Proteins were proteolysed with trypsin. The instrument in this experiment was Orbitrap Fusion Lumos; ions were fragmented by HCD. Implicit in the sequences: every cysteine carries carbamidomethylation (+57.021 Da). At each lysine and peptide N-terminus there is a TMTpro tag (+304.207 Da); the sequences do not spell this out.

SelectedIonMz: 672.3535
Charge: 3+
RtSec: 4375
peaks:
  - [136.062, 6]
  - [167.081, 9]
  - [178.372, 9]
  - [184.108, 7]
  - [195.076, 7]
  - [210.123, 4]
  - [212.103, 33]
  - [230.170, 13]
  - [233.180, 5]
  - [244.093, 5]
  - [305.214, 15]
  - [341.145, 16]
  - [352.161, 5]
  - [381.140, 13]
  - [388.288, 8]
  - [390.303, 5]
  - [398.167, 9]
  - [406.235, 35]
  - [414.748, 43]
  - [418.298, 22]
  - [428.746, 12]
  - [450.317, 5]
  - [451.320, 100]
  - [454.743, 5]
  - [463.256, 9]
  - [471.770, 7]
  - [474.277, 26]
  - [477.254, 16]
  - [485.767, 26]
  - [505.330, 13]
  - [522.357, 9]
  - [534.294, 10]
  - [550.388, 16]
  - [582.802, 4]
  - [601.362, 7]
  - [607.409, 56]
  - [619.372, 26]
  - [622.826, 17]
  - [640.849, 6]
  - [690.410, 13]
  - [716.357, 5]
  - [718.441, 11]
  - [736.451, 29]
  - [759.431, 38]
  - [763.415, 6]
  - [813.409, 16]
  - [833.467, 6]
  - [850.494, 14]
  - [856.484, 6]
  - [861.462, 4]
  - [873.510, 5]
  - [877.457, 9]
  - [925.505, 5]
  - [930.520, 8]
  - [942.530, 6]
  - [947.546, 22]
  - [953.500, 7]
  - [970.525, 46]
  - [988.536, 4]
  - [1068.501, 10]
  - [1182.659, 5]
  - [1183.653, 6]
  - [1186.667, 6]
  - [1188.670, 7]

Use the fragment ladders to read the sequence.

Precursor (3+) at m/z 672.3535: neutral mass 2014.039 Da.

y series, read from the C-terminus, beginning at water plus a proton (19.018):
y1 451.320: +432.302 = K(+304.21)
y2 550.388: +99.068 = V
y3 607.409: +57.021 = G
y4 736.451: +129.042 = E
y5 850.494: +114.043 = N
y6 947.546: +97.052 = P
From the last y ion to the intact peptide (MH+): 1067.50 = a gap, left open

b series | from N-terminus | start H+ (1.007):
b1 418.298: +417.291 = L/I with the terminal +304.21
b2 505.330: +87.032 = S
b3 619.372: +114.042 = N
b4 690.410: +71.038 = A
b ion 1068.501: +378.091 = a gap, left open

Sequence with mass gaps: LSNA<gap 378.091>PNEGVK. L is written for L/I.

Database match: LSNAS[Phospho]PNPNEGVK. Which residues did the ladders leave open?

S[Phospho]PN weighs 378.094, for the gap of 378.091.
Peptide mass: 2014.038 Da (calculated).

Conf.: 99%
Peak annotations: 184.108 [internal PN-CO]; 212.103 [internal PN]; 244.093 [internal NE]; 305.214 [tag ion]; 341.145 [internal PNE]; 390.303 [a1]; 398.167 [internal PNEG]; 418.298 [b1]; 451.320 [y1]; 474.277 [y6++]; 505.330 [b2]; 550.388 [y2]; 601.362 [b3-H2O]; 607.409 [y3]; 619.372 [b3]; 690.410 [b4]; 718.441 [y4-H2O]; 736.451 [y4]; 759.431 [b5-H3PO4]; 833.467 [y5-NH3]; 850.494 [y5]; 856.484 [b6-H3PO4]; 930.520 [y6-NH3]; 947.546 [y6]; 970.525 [b7-H3PO4]; 1068.501 [b7]
Probable co-eluting peptide: VTEENPTQPPSREDL [z=3] - 716.357 [y6]; 763.415 [b4]; 813.409 [y7]; 877.457 [b5]